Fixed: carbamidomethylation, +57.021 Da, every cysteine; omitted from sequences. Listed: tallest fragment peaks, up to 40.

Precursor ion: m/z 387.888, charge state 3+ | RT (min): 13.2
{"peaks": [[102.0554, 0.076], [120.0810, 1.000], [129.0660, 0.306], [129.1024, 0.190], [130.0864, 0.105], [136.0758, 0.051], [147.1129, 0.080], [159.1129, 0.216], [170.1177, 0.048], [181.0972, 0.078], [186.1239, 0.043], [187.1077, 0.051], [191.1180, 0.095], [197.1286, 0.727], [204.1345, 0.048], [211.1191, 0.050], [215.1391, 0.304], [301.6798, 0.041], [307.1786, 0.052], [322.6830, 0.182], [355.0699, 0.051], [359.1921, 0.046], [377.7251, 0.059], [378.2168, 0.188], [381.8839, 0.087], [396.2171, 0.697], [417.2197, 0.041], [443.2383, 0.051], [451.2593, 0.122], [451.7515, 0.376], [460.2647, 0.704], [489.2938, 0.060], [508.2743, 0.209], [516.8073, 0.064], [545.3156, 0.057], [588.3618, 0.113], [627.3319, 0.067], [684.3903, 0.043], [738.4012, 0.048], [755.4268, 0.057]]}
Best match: EIFARARNGK (prob. 99%)
Modified residues: none
Elemental formula: C50H84N18O14
From protein: Twinfilin-1 (Twf1, Q91YR1)
Position in protein: 15-24
Organism: Mus musculus
Observed mass: 1160.642 Da
Fragment annotation: 147.1129 y1 +K | 204.1345 y2 +G | 545.3156 y5 +ARN | 460.2647 y8^2+ +FAR | 307.1786 y8^3+ | 516.8073 y9^2+ +I | 508.2743 b9^2+ | 129.1024 y1-H2O | 130.0864 y1-NH3 | 186.1239 y2-H2O | 187.1077 y2-NH3 | 684.3903 y6-NH3 | 755.4268 y7-NH3 | 378.2168 y7-NH3^2+ | 451.7515 y8-NH3^2+ | 102.0554 a1 | 215.1391 a2 | 381.8839 p-H2O^3+ | 120.0810 immonium F

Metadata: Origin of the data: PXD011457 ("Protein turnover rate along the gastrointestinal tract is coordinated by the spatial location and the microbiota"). The specimen is from Mus musculus. The study measures protein turnover and expression of intestinal epithelial cell proteins in mice by in vivo stable isotope labelling over time. Five intestinal segments are compared, and germ-free mice are compared with conventionally raised mice. Recorded for this sample: fraction: SAX fraction pH 11. Protease: trypsin. Fragmentation method: HCD.